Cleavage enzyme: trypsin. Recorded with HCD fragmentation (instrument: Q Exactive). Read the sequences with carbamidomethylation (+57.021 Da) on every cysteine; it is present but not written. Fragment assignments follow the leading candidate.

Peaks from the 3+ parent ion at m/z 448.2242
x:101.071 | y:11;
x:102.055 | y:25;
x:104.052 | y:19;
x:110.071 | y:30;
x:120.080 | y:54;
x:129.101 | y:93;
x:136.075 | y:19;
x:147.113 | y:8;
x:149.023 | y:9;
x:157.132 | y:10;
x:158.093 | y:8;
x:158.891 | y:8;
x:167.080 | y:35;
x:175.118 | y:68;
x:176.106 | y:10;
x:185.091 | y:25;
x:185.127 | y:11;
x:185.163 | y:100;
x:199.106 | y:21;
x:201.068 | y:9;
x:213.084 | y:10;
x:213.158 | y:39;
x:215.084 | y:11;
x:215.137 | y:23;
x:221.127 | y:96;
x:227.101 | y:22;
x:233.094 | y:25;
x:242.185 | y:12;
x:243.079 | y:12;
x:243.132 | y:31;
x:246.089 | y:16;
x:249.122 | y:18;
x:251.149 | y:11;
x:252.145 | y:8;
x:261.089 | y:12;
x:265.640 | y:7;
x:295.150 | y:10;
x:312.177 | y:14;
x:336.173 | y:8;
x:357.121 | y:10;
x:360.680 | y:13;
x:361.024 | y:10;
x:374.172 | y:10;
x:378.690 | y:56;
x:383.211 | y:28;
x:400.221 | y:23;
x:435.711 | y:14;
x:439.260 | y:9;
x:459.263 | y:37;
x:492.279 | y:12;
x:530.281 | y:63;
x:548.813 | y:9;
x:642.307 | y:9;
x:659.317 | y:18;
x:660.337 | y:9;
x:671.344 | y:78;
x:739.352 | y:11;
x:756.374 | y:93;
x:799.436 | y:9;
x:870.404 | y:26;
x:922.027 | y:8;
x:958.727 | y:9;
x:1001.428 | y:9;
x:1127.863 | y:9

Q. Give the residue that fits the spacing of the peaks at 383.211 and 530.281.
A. The separation is 147.070, consistent with phenylalanine (F) at residue mass 147.068.

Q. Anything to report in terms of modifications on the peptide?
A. Modifications to report: none.

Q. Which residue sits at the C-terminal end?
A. It is arginine (R).

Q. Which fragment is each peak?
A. 175.118 y1; 312.177 y2; 383.211 y3; 530.281 y4; 265.640 y4++; 659.317 y5; 756.374 y6; 378.690 y6++; 870.404 y7; 435.711 y7++; 213.158 b2; 158.093 y1-NH3; 295.150 y2-NH3; 739.352 y6-NH3; 185.163 a2; 199.106 int(PE-CO); 215.137 int(LE-CO); 227.101 int(PE); 233.094 int(EM-CO); 243.079 int(EM-H2O); 243.132 int(LE); 246.089 int(MN); 261.089 int(EM); 374.172 int(LEM); 102.055 E immonium; 104.052 M immonium; 110.071 H immonium; 120.080 F immonium

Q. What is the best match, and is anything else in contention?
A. VLEMNPEFAHR
Confidence: almost certain, 99%

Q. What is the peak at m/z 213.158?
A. Assignment for m/z 213.158: b2, i.e. the first 2 residues (VL), charge 1+.